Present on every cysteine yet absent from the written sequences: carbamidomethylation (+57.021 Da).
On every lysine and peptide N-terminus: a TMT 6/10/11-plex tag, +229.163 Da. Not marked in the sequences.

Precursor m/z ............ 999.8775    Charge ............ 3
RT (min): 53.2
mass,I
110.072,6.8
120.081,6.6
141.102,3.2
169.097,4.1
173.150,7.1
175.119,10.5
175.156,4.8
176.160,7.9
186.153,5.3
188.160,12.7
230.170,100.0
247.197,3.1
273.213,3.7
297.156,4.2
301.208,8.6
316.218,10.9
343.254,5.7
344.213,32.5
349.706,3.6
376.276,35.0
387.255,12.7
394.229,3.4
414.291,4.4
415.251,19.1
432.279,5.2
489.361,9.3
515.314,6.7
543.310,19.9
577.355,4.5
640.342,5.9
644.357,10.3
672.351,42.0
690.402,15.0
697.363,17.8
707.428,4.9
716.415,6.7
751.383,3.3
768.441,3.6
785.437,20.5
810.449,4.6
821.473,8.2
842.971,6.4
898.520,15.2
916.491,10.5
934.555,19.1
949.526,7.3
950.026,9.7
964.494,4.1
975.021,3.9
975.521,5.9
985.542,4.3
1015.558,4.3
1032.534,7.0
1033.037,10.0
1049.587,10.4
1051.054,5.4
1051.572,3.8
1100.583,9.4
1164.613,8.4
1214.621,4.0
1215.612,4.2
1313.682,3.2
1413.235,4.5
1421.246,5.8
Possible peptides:
- NAQEILSDNVYKDDLNW(diox)LK (confidence 90%)
Mods: dioxidation on W17; Elemental formula: C125[13C]12H216N29[15N]3O42; Calculated mass: 2996.6064 Da; Precursor mass error: +1.4 ppm; Protein match: Nebulin (Neb, A0A571BF58); Residues the ladder does not order: Y11-K12
Peak annotations: 230.170 = intact tag; 316.218 = a1; 344.213 = b1; 376.276 = y1; 387.255 = a2; 415.251 = b2; 489.361 = y2; 515.314 = a3; 543.310 = b3; 644.357 = a4; 672.351 = b4; 690.402 = y3-NH3; 707.428 = y3; 751.383 = internal YKDD; 785.437 = b5; 821.473 = y4; 842.971 = y9²⁺; 898.520 = b6; 934.555 = y5; 949.526 = y11²⁺; 950.026 = y11²⁺ iso1; 975.021 = b13²⁺; 975.521 = b13²⁺ iso1; 985.542 = b7; 1032.534 = b14²⁺; 1033.037 = b14²⁺ iso1; 1049.587 = y6; 1100.583 = b8; 1164.613 = y7; 1214.621 = b9; 1313.682 = b10

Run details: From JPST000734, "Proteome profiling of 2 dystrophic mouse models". organism=Mus musculus. Proteome profiling of tibialis anterior muscle from wild-type C57BL/6 mice and two dystrophin-deficient Duchenne muscular dystrophy models (mdx and mdx52) at three ages, with three mice per group. Each age was analysed as one TMT10 set containing all three genotypes, then fractionated by peptide isoelectric focusing. Experimental condition: strain: C57BL/6 background; material: tibialis anterior muscle; health: mixed: healthy and Duchenne muscular dystrophy models; time: 80 weeks of age; multiplexed genotypes: wild type, mdx, mdx52 (3 mice each); fraction: IEF fraction 35. The proteins had been digested by trypsin. Instrument = Q Exactive; fragmentation = HCD.